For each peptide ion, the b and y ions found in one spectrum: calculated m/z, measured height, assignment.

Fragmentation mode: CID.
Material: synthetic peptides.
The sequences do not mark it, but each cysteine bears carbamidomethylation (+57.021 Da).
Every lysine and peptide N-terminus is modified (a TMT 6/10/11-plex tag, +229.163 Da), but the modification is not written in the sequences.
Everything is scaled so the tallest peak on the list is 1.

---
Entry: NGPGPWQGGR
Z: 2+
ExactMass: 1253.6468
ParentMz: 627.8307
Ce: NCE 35
mz: [232.140, 289.162, 302.154, 344.213, 379.191, 401.235, 417.220, 427.717, 456.228, 498.287, 555.309, 603.300, 652.362, 700.353, 757.374, 838.441, 854.427, 911.448, 966.500, 1023.521, 1080.542]
ab: [0.020, 0.150, 0.010, 0.790, 0.010, 0.610, 0.150, 0.050, 0.020, 0.080, 0.780, 0.100, 0.080, 0.270, 0.140, 0.560, 0.870, 1.000, 0.530, 0.100, 0.410]
ann: ["y2+", "y3+", "y5++", "b1+", "y7++", "b2+", "y4+", "y8++", "y9++", "b3+", "b4+", "y5+", "b5+", "y6+", "y7+", "b6+", "y8+", "y9+", "b7+", "b8+", "b9+"]

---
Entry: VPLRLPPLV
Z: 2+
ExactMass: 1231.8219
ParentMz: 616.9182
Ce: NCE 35
mz: [231.170, 328.223, 329.239, 347.734, 404.784, 425.276, 426.291, 453.310, 501.837, 538.360, 539.375, 558.379, 694.461, 695.477, 808.561, 904.598, 905.613]
ab: [0.030, 0.040, 0.340, 0.060, 0.030, 0.250, 0.040, 0.020, 0.040, 0.020, 0.030, 0.100, 0.010, 0.060, 0.060, 1.000, 0.420]
ann: ["y2+", "y3+", "b1+", "y6++", "b5++", "y4+", "b2+", "b6++", "b7++", "y5+", "b3+", "b8++", "y6+", "b4+", "b5+", "y8+", "b6+"]

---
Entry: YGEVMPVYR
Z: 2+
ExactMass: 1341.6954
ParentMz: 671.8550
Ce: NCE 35
mz: [338.182, 393.234, 437.251, 450.255, 475.742, 534.303, 579.298, 665.344, 678.366, 764.412, 809.406, 893.455, 906.459, 950.476, 1005.528, 1168.591]
ab: [0.040, 0.270, 0.020, 0.100, 0.020, 0.280, 0.730, 0.160, 0.310, 0.520, 1.000, 0.090, 0.030, 0.560, 0.460, 0.360]
ann: ["y2+", "b1+", "y3+", "b2+", "y8++", "y4+", "b3+", "y5+", "b4+", "y6+", "b5+", "y7+", "b6+", "y8+", "b7+", "b8+"]

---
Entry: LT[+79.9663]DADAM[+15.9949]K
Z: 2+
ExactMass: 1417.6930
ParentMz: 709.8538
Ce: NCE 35
mz: [343.254, 355.191, 376.276, 523.311, 524.268, 594.348, 639.295, 780.412, 825.359, 895.439, 896.396, 1043.432, 1076.453]
ab: [0.140, 0.020, 0.280, 0.080, 0.270, 0.960, 0.940, 0.690, 0.780, 1.000, 0.390, 0.080, 0.030]
ann: ["b1+", "y4++", "y1+", "y2+", "b2+", "y3+", "b3+", "y5+", "b5+", "y6+", "b6+", "b7+", "y7+"]

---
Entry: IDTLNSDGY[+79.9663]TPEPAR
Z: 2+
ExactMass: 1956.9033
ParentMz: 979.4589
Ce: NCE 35
mz: [343.209, 457.194, 458.281, 559.329, 569.304, 670.352, 672.413, 750.822, 786.456, 873.488, 913.382, 970.403, 988.515, 1045.536, 1085.430, 1172.462, 1286.505, 1288.566, 1389.614, 1399.589, 1500.637, 1615.664, 1783.799]
ab: [0.570, 0.050, 0.660, 0.170, 0.280, 0.150, 0.210, 0.010, 0.310, 0.160, 0.060, 0.830, 1.000, 0.050, 0.120, 0.190, 0.210, 0.130, 0.090, 0.090, 0.380, 0.440, 0.060]
ann: ["y3+", "y7++", "b2+", "b3+", "y5+", "y6+", "b4+", "y13++", "b5+", "b6+", "y7+", "y8+", "b7+", "b8+", "y9+", "y10+", "y11+", "b9+", "b10+", "y12+", "y13+", "y14+", "b14+"]

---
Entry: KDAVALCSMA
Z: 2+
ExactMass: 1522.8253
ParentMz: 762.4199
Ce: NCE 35
mz: [468.158, 472.302, 528.845, 581.242, 587.428, 608.860, 652.279, 702.455, 717.896, 773.492, 822.385, 872.561, 943.598, 1056.682, 1216.712, 1303.744]
ab: [0.050, 0.630, 0.700, 0.030, 0.080, 0.670, 1.000, 0.470, 0.600, 0.090, 0.050, 0.320, 0.320, 0.370, 0.030, 0.020]
ann: ["y4+", "b5++", "b6++", "y5+", "b1+", "b7++", "y6+", "b2+", "b9++", "b3+", "y8+", "b4+", "b5+", "b6+", "b7+", "b8+"]

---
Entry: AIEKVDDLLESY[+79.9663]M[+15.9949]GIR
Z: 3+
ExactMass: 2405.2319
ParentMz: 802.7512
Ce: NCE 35
mz: [288.203, 301.207, 345.224, 414.291, 450.800, 492.260, 500.334, 532.728, 543.334, 557.847, 589.270, 615.361, 671.903, 704.297, 728.445, 735.290, 753.831, 792.966, 822.322, 836.482, 900.592, 932.460, 951.364, 957.997, 996.981, 999.660, 1031.515, 1053.523, 1060.025, 1064.448, 1114.687, 1116.567, 1177.532, 1229.714, 1292.559, 1407.586]
ab: [0.020, 0.040, 0.050, 0.030, 0.070, 0.020, 0.070, 0.010, 0.080, 1.000, 0.030, 0.810, 0.190, 0.030, 0.380, 0.030, 0.070, 0.240, 0.120, 0.080, 0.060, 0.050, 0.060, 0.040, 0.030, 0.060, 0.030, 0.070, 0.070, 0.060, 0.120, 0.160, 0.240, 0.080, 0.160, 0.010]
ann: ["y2+", "b1+", "y3+", "b2+", "b4++", "y4+", "b5++", "y8++", "b3+", "b6++", "y9++", "b7++", "b8++", "y11++", "b9++", "y5+", "y12++", "b10++", "y6+", "b11++", "b4+", "y13++", "y7+", "b12++", "y14++", "b5+", "b13++", "y15++", "b14++", "y8+", "b6+", "b15++", "y9+", "b7+", "y10+", "y11+"]

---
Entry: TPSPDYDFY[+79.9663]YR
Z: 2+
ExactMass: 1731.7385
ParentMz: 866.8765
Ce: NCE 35
mz: [331.218, 338.182, 428.271, 515.303, 581.212, 609.729, 612.355, 653.245, 701.771, 727.382, 728.280, 843.307, 890.446, 1005.473, 1006.371, 1121.398, 1152.541, 1218.450, 1305.482, 1395.571, 1402.535, 1558.634]
ab: [0.390, 0.010, 0.020, 0.160, 0.050, 0.020, 0.030, 0.040, 0.030, 0.500, 1.000, 0.080, 0.030, 0.340, 0.880, 0.040, 0.040, 0.120, 0.130, 0.030, 0.150, 0.020]
ann: ["b1+", "y2+", "b2+", "b3+", "y3+", "y8++", "b4+", "y9++", "y10++", "b5+", "y4+", "y5+", "b6+", "b7+", "y6+", "y7+", "b8+", "y8+", "y9+", "b9+", "y10+", "b10+"]

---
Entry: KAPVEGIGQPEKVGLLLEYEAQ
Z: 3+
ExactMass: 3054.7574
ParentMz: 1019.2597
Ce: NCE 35
mz: [427.797, 492.318, 510.219, 520.829, 577.371, 587.428, 605.882, 639.262, 658.465, 669.911, 752.346, 782.959, 854.586, 859.482, 865.430, 961.588, 978.514, 983.629, 1035.536, 1039.632, 1040.651, 1096.175, 1134.604, 1152.717, 1153.734, 1209.259, 1210.756, 1273.780, 1338.815, 1355.312, 1419.833, 1455.351, 1491.862, 1564.910, 1717.957, 1903.037]
ab: [0.025, 0.125, 0.050, 0.150, 0.150, 0.075, 0.175, 0.025, 0.100, 0.550, 0.050, 0.125, 0.075, 0.075, 0.050, 0.900, 0.025, 0.150, 0.025, 0.225, 0.100, 0.725, 0.025, 0.875, 0.350, 0.475, 0.125, 1.000, 0.300, 0.325, 0.500, 0.350, 0.025, 0.025, 0.125, 0.025]
ann: ["b4++", "b5++", "y4+", "b6++", "b7++", "b1+", "b8++", "y5+", "b2+", "b9++", "y6+", "b11++", "b4+", "y13++", "y7+", "b12++", "y8+", "b5+", "y9+", "b14++", "b6+", "b15++", "y10+", "b16++", "b7+", "b17++", "b8+", "b18++", "b9+", "b19++", "b20++", "b21++", "y11+", "b11+", "y13+", "y15+"]

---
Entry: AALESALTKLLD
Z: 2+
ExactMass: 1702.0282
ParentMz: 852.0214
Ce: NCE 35
mz: [301.207, 372.244, 485.328, 614.371, 672.419, 701.403, 717.471, 728.961, 772.440, 785.503, 818.518, 885.524, 931.603, 986.572, 1002.640, 1089.672, 1218.714, 1331.798, 1402.835]
ab: [0.090, 0.150, 0.130, 0.240, 0.640, 0.110, 0.090, 1.000, 0.200, 0.770, 0.140, 0.120, 0.100, 0.070, 0.070, 0.180, 0.100, 0.060, 0.090]
ann: ["b1+", "b2+", "b3+", "b4+", "b9++", "b5+", "y4+", "b10++", "b6+", "b11++", "y5+", "b7+", "y6+", "b8+", "y7+", "y8+", "y9+", "y10+", "y11+"]

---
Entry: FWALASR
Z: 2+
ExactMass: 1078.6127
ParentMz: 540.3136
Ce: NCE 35
mz: [175.119, 262.151, 333.188, 377.239, 446.272, 517.309, 563.318, 634.355, 703.389, 747.439, 818.476, 905.508]
ab: [0.180, 0.040, 0.070, 0.460, 0.110, 0.370, 0.260, 0.780, 0.960, 1.000, 0.860, 0.490]
ann: ["y1+", "y2+", "y3+", "b1+", "y4+", "y5+", "b2+", "b3+", "y6+", "b4+", "b5+", "b6+"]